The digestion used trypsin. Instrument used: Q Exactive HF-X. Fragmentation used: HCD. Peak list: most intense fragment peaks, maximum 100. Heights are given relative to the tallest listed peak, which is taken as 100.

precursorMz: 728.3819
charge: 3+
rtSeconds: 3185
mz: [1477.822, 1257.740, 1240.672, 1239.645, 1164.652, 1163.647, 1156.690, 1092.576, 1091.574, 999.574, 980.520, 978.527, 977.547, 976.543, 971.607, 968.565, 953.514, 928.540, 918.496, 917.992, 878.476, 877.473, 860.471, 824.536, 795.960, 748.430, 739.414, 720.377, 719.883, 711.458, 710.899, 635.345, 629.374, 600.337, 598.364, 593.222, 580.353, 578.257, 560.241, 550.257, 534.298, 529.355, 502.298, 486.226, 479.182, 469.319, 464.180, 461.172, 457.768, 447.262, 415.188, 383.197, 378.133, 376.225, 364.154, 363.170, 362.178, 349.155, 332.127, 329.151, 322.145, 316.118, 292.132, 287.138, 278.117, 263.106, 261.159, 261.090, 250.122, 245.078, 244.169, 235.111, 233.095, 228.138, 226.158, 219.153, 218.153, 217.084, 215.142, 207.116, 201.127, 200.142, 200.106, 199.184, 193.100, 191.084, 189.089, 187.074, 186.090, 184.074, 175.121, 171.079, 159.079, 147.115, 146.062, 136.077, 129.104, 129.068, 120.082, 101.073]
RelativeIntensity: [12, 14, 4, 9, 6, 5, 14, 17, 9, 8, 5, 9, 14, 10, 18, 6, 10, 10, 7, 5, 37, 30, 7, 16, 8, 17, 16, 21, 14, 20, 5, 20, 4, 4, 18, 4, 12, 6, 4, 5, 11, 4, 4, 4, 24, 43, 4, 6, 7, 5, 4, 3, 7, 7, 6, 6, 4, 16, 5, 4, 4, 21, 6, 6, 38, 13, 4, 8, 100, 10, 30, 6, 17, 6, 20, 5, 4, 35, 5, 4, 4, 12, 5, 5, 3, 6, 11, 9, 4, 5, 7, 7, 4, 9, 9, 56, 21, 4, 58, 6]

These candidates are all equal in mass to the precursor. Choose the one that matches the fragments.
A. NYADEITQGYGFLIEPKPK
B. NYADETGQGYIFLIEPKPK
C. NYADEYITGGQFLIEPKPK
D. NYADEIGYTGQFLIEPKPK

Selected: D, NYADEIGYTGQFLIEPKPK. b and y ions that find a matching peak: 16 for A, 14 for B, 15 for C and 20 for D.

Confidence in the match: 0.99
Assignments: 101.073 imm(Q), 120.082 imm(F), 129.104 y_1-H2O, 136.077 imm(Y), 147.115 y_1, 159.079 int. TG, 186.090 int. GQ, 187.074 int. AD, 207.116 int. YA-CO, 226.158 y_2-H2O, 235.111 int. YA, 244.169 y_2, 245.078 int. DE, 250.122 a_2, 261.090 b_2-NH3, 278.117 b_2, 287.138 int. TGQ, 316.118 int. ADE, 322.145 int. GYT, 332.127 b_3-NH3, 349.155 b_3, 415.188 int. DEIG, 464.180 b_4, 469.319 y_4, 580.353 y_5-H2O, 593.222 b_5, 598.364 y_5, 629.374 y_11++, 710.899 y_12++, 711.458 y_6, 739.414 y_13++, 795.960 y_14++, 824.536 y_7, 860.471 y_15++, 917.992 y_16++, 918.496 y_16++ M+1, 953.514 y_17++, 971.607 y_8, 1156.690 y_10, 1257.740 y_11, 1477.822 y_13
Another precursor seems to contribute: TDFDVELTSAGTAK, 2+, precursor 727.86. Ions: 217.084 b_2, 218.153 y_2, 364.154 b_3, 376.225 y_4, 447.262 y_5, 479.182 b_4, 534.298 y_6, 578.257 b_5, 635.345 y_7, 748.430 y_8, 877.473 y_9, 976.543 y_10, 1091.574 y_11